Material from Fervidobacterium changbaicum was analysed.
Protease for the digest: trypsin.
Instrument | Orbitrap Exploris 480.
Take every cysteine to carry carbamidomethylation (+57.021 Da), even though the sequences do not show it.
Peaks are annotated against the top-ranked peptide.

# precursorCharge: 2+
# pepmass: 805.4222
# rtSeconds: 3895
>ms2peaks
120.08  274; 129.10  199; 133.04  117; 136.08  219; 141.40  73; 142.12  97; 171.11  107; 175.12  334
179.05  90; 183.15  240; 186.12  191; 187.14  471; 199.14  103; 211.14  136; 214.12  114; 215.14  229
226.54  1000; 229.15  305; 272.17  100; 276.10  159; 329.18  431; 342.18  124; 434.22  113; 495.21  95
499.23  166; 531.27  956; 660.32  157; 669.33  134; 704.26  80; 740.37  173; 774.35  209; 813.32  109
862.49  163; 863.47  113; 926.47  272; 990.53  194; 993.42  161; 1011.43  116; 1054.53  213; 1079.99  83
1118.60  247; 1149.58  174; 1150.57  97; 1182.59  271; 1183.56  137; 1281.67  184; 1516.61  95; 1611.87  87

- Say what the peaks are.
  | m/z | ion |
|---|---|
| 175.12 | y1 +R |
| 669.33 | y5 |
| 740.37 | y6 +A |
| 926.47 | y8 +SV |
| 1054.53 | y9 +Q |
| 1182.59 | y10 +Q |
| 1281.67 | y11 +V |
| 215.14 | b2 +TI |
| 329.18 | b3 +N |
| 990.53 | y9-CH4SO |
| 1118.60 | y10-CH4SO |
| 187.14 | a2 |
| 342.18 | internal NVQ |
| 136.08 | imm. Y |

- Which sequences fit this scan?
  TINVQQSVAAM(ox)IYR [99%]

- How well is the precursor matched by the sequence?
  A theoretical m/z of 805.4220 puts the error at +0.3 ppm.

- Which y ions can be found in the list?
  y1, y5, y6, y8, y9, y10 and y11.

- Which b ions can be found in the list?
  b2 and b3.